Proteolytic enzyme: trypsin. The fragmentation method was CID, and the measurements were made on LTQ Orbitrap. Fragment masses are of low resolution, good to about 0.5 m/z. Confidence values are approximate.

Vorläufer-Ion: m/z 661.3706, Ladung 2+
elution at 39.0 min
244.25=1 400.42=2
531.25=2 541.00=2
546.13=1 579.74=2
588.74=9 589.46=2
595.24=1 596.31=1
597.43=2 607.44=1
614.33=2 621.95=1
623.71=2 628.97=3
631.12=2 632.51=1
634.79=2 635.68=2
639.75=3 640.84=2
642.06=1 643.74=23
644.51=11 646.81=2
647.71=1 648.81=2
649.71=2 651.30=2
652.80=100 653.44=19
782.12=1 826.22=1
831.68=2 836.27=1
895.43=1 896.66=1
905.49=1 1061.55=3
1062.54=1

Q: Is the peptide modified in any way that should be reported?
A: The answer is no.

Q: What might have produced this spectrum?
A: {"QIGQSGHTIRPK": "99%"}

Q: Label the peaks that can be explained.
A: 541.00 -> y10++, 652.80 -> precursor-H2O++, 1061.55 -> b10-NH3

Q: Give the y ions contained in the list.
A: y10.

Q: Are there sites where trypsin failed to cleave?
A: None.